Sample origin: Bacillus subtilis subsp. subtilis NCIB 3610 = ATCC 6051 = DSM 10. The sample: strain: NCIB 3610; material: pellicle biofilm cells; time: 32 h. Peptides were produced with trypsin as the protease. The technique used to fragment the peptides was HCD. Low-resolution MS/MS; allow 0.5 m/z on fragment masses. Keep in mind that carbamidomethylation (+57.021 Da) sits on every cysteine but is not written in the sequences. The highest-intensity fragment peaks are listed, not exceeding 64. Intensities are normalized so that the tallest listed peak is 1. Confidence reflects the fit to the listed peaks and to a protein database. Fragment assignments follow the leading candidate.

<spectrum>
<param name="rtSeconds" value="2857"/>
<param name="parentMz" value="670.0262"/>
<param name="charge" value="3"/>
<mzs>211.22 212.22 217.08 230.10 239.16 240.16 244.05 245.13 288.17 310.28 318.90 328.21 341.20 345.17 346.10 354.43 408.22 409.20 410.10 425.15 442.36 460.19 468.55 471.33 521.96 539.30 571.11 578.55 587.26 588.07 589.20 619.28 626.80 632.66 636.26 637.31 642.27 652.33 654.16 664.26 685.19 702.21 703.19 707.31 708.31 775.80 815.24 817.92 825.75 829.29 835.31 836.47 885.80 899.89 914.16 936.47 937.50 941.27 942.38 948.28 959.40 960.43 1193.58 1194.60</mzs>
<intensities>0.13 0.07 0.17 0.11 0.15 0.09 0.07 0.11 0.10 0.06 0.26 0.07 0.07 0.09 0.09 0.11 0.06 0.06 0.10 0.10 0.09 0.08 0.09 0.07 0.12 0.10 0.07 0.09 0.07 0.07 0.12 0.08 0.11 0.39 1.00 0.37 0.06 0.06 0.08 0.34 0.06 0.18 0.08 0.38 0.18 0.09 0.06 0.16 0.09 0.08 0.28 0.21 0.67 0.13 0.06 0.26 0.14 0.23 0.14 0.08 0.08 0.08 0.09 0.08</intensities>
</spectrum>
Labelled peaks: 288.17 is y2; 425.15 is y3; 539.30 is y4; 636.26 is y5; 318.90 is y5²⁺; 707.31 is y6; 835.31 is y7; 936.47 is y8; 1193.58 is y11; 775.80 is y14²⁺; 825.75 is y15²⁺; 899.89 is y16²⁺; 632.66 is y17³⁺; 702.21 is b6; 815.24 is b7; 959.40 is b9; 587.26 is b11²⁺; 619.28 is y5-NH3; 685.19 is b6-NH3; 471.33 is b9-H2O²⁺; 642.27 is b12-H2O²⁺; 664.26 is precursor-H2O³⁺; 637.31 is y5+i; 703.19 is b6+i; 708.31 is y6+i; 937.50 is y8+i; 1194.60 is y11+i
Call: IPFTNELGSLTQAPNHLR
Conf.: 0.99
Modifications: none | Calculated mass: 2007.0538 Da | Error: +1.5 ppm | Matched intensity: 54%